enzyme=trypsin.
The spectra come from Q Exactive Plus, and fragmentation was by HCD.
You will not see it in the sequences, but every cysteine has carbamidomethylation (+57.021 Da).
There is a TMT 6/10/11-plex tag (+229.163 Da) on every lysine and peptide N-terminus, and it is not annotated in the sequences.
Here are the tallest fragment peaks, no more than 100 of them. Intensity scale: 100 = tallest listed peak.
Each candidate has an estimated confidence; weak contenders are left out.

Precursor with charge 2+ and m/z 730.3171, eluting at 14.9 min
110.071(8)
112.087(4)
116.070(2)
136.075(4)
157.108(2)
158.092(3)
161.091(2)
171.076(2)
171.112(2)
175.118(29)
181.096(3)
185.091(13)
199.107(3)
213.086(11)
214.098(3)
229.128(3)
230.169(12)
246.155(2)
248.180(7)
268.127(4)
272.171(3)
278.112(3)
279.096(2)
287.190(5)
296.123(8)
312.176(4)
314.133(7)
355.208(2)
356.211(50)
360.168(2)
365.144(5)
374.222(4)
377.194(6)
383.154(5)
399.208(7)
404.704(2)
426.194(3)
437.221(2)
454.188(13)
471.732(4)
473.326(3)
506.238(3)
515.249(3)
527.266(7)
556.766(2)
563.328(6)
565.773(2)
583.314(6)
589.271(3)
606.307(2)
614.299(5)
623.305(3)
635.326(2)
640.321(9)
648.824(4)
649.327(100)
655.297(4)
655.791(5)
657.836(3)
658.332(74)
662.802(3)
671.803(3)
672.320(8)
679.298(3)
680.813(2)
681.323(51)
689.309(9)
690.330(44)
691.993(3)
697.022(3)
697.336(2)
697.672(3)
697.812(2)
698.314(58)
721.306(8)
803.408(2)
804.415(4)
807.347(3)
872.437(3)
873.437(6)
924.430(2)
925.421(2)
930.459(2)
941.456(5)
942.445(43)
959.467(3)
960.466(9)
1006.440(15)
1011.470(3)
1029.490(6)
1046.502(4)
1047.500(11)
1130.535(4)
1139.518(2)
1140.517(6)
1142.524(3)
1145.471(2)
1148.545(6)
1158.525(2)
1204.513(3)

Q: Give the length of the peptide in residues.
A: It has 10 residues.

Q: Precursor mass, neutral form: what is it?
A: 1458.620 Da, calculated as (m/z − 1.00728) × 2.

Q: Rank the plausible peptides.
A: GS[Phospho]PQQM[Oxidation]EMAR 99%

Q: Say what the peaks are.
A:
immonium R-NH3 112.087
y1-H2O 157.108
y1-NH3 158.092
y1 175.118
y2-NH3 229.128
intact tag 230.169
y2 246.155
b1 287.190
b2-H3PO4 356.211
y3-NH3 360.168
y3 377.194
a2 426.194
b2 454.188
y4 506.238
y5-CH4SO 589.271
b4 679.298
precursor-H3PO4 2+ 681.323
precursor-CH4SO 2+ 698.314
precursor-H2O 2+ 721.306
y8-CH4SO 942.445
y8 1006.440

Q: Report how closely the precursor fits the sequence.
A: The theoretical m/z is 730.3172, which gives an error of -0.2 ppm.

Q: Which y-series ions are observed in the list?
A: y1, y2, y3, y4 and y8.